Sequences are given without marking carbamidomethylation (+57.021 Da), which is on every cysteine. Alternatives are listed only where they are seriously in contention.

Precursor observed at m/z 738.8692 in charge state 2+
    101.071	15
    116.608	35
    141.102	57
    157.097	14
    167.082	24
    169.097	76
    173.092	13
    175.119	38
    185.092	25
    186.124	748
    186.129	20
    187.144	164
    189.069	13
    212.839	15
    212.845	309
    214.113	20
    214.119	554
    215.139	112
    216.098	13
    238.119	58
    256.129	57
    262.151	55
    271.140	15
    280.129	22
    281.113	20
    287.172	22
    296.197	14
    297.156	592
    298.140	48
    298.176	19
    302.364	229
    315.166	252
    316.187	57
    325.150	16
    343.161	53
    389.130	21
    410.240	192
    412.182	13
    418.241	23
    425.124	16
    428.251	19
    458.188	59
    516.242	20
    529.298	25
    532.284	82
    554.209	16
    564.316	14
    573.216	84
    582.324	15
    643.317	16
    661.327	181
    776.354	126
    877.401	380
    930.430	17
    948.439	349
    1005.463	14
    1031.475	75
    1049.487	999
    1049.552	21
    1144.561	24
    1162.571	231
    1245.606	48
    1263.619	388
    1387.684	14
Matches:
* NVTITATDENGVSR	confident, 99%
Chemical formula: C59H101N19O25
Theoretical neutral mass: 1475.7216 Da
Precursor error: +1.5 ppm
Matched intensity: 81%
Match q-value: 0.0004
Order not shown by the fragments: N1-V2, G11-V12
Ions assigned: [(175.119, "y1"), (262.151, "y2"), (418.241, "y4"), (532.284, "y5"), (661.327, "y6"), (776.354, "y7"), (877.401, "y8"), (948.439, "y9"), (1049.487, "y10"), (1162.571, "y11"), (1263.619, "y12"), (214.119, "b2"), (315.166, "b3"), (428.251, "b4"), (529.298, "b5"), (643.317, "y6-H2O"), (930.430, "y9-H2O"), (1031.475, "y10-H2O"), (516.242, "y10-H2O^2"), (1144.561, "y11-H2O"), (1245.606, "y12-H2O"), (297.156, "b3-H2O"), (298.140, "b3-NH3"), (410.240, "b4-H2O"), (582.324, "b6-H2O"), (186.124, "a2"), (287.172, "a3"), (157.097, "int GV"), (173.092, "int TA"), (187.144, "int TI-CO"), (215.139, "int TI"), (271.140, "int NGV"), (298.176, "int TIT-H2O"), (316.187, "int TIT")]

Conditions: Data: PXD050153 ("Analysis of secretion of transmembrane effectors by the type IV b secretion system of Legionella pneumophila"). Derived from Legionella pneumophila. The peptides result from digestion with trypsin. Instrument and fragmentation method: Q Exactive, HCD.